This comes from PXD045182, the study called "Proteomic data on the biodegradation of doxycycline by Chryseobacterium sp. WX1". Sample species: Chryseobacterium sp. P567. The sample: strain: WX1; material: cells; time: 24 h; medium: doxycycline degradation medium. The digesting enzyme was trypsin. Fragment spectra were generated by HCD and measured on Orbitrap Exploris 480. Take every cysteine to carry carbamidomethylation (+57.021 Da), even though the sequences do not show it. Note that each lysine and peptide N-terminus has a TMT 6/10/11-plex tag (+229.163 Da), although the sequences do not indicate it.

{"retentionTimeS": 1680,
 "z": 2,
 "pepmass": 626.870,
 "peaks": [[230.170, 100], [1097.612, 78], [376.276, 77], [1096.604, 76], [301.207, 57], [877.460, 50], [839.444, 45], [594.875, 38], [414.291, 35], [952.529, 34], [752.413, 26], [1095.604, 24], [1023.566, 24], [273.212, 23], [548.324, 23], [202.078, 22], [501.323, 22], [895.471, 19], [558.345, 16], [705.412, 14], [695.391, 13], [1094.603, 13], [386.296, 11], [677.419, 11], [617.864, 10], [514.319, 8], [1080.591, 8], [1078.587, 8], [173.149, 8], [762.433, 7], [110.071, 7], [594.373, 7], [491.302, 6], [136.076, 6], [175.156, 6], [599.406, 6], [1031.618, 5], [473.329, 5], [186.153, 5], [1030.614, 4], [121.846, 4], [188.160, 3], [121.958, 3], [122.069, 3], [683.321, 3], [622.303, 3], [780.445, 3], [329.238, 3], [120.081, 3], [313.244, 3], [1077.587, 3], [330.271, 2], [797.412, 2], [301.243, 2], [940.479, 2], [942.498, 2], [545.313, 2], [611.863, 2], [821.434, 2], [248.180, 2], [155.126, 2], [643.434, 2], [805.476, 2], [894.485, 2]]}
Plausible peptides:
1. ALSGFGDK, confident
Modified residues: only the fixed ones | Cleavages seen: 7 of 7 | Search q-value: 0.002 | Order taken from the database: none
Identified fragments:
- 230.170: intact tag
- 376.276: y1
- 301.207: b1
- 877.460: b7
- 839.444: y6
- 414.291: b2
- 952.529: y7
- 752.413: y5
- 273.212: a1
- 548.324: y3
- 501.323: b3
- 558.345: b4
- 705.412: b5
- 695.391: y4
- 386.296: a2
- 677.419: a5
- 617.864: p-H2O(2+)
- 762.433: b6
- 491.302: y2
- 473.329: a3
- 120.081: imm. F
- 821.434: y6-H2O